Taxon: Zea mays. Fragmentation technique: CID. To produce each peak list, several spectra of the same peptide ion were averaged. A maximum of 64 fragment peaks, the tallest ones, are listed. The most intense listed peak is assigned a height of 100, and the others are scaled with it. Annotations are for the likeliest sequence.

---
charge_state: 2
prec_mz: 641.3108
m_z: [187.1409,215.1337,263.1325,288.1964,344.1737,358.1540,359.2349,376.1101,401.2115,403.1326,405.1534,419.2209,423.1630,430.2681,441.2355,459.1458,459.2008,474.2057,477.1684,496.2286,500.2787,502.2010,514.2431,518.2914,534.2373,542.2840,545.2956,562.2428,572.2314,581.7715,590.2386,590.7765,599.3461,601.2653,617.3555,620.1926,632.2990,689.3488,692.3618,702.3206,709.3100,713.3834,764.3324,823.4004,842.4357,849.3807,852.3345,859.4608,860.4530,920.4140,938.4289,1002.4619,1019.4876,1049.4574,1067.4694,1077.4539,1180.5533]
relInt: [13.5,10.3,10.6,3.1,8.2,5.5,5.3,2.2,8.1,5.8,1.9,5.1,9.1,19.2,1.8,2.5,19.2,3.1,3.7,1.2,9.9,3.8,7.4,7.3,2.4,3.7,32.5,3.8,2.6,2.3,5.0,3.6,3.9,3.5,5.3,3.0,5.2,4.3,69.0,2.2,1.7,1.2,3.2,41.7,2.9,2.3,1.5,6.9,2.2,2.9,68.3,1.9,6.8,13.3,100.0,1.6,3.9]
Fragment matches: 288.1964 = y2 | 359.2349 = y3 | 430.2681 = y4 | 545.2956 = y5 | 692.3618 = y6 | 823.4004 = y7 | 938.4289 = y8 | 1067.4694 = y9 | 534.2373 = y9++ | 1180.5533 = y10 | 590.7765 = y10++ | 215.1337 = b2 | 344.1737 = b3 | 459.2008 = b4 | 590.2386 = b5 | 852.3345 = b7 | 920.4140 = y8-H2O | 1049.4574 = y9-H2O | 581.7715 = y10-H2O++ | 572.2314 = b5-H2O | 187.1409 = a2 | 562.2428 = a5 | 632.2990 = precursor-H2O++ | 358.1540 = internal-LED | 376.1101 = internal-EDM
Peptide: TLEDMFDAAIR
Reliability: 99%
Alternatives: none found
Modifications: none
Chemical formula: C55H88N14O19S
Explained intensity: 76%
Cleavages seen: 9 of 10
Source protein: Dihydroflavonol 4-reductase (A1, P51108)
Species: Zea mays